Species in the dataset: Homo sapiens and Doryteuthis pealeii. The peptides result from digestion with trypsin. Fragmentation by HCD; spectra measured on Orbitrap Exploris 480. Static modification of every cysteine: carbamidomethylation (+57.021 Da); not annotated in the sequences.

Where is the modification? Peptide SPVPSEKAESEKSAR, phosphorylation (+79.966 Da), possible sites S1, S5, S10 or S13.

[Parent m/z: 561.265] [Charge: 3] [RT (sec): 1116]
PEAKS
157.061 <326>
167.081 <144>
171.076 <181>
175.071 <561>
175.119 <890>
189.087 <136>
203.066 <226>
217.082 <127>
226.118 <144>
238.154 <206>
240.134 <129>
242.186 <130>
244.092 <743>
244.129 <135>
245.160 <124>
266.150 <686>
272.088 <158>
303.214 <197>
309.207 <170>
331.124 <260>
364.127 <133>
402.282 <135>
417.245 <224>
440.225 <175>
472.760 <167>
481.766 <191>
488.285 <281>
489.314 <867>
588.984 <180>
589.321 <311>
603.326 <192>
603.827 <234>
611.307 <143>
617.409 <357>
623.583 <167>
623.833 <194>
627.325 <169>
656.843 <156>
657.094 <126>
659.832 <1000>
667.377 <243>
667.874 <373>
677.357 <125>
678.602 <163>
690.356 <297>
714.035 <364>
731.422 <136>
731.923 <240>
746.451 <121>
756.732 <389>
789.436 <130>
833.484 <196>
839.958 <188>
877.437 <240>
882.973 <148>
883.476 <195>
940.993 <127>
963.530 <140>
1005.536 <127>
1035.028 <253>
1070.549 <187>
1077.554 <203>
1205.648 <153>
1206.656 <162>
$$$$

Judged by b3 at 364.127, y11++ at 611.307 and y12++ at 659.832, the fit is to S1 and not to S5. Ion(s) y11++ at 611.307, y12++ at 659.832 and y8 at 877.437: match for S1, no match for S10. y11++ at 611.307, y12++ at 659.832 and y8 at 877.437 will fit S1 but will not fit S13. The residue carrying it is S1: S[+79.9663]PVPSEKAESEKSAR.

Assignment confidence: very high
Interpreted peaks:
- 175.119: y1
- 677.357: y6
- 877.437: y8
- 1005.536: y9
- 611.307: y11++
- 659.832: y12++
- 440.225: y12+++
- 364.127: b3
- 167.081: b2-H3PO4
- 266.150: b3-H3PO4